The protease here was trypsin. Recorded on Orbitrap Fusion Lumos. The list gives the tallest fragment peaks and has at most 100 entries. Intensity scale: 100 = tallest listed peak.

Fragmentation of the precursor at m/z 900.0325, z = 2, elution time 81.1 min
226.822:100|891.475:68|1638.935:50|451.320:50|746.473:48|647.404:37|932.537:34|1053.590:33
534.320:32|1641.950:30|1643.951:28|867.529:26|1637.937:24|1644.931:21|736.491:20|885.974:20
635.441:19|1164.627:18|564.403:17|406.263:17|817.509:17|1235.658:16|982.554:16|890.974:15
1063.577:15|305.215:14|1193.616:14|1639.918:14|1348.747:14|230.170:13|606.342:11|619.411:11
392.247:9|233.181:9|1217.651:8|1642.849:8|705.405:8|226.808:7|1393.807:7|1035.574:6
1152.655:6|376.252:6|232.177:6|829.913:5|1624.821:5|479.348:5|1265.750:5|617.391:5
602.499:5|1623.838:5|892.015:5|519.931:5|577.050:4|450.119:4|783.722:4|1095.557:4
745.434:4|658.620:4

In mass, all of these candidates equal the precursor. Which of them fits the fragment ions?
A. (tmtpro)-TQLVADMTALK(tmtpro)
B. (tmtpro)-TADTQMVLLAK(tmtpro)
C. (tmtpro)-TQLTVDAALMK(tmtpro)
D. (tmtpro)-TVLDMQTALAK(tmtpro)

(tmtpro)-TQLVADMTALK(tmtpro), option A. Matching b and y ions: 20 for A, 6 for B, 8 for C and 6 for D.

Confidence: 0.99
Labelled peaks: y1 (451.320), b4 (746.473), b3 (647.404), b6 (932.537), y7 (1053.590), b2 (534.320), y5 (867.529), y4 (736.491), y3 (635.441), b8 (1164.627), y2 (564.403), b1 (406.263), b5 (817.509), b9 (1235.658), y6 (982.554), b7 (1063.577), whole tag (305.215), b10 (1348.747), a3 (619.411), b9-H2O (1217.651), y10 (1393.807), y7-H2O (1035.574), y8 (1152.655), y9 (1265.750)